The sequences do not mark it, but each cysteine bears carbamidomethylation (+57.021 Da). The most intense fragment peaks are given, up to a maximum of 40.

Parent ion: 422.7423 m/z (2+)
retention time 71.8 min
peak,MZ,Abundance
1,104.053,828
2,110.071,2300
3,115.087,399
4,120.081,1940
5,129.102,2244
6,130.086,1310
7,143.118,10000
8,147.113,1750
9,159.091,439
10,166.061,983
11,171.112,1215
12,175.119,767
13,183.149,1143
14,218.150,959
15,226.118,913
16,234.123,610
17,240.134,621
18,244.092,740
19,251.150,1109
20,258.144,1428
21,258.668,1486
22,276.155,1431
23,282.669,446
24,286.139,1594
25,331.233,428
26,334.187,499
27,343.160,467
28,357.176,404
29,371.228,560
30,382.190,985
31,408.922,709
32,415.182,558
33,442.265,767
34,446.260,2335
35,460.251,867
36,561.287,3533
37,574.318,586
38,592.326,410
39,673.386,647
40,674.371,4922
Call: GLLDGLEK [very strong]
Modifications: none; Elemental formula: C37H65N9O13; Theoretical neutral mass: 843.4702 Da; Explained intensity: 59%; Bonds covered: 5 of 7; Residues whose order the peaks leave open: G1-L2, G5-L6
Explained peaks: y1-H2O+ = 129.102, y1-NH3+ = 130.086, a2+ = 143.118, y1+ = 147.113, b2+ = 171.112, y2-H2O+ = 258.144, y2+ = 276.155, int. LDG = 286.139, y3-H2O+ = 371.228, int. DGLE = 415.182, y4+ = 446.260, y5+ = 561.287, y6+ = 674.371
Likely also present: MIHPIVDQLAK, charge 3, m/z 422.24; its peaks: y2+ = 218.150, y3+ = 331.233, b3+ = 382.190, y5+ = 574.318, b5+ = 592.326, y6+ = 673.386

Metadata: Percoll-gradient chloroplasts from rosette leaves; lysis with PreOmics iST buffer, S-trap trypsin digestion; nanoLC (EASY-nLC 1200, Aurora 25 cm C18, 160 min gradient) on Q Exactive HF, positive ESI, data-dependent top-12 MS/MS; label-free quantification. Recorded for this sample: organism: Arabidopsis thaliana; strain: Col-0; material: purified chloroplasts from rosette leaves; time: about 9 weeks after sowing; medium: potting mix, short day (10 h light); extract: PreOmics iST lysis, S-trap tryptic digest. Protease: trypsin. Note that the data were acquired on Q Exactive HF with HCD fragmentation.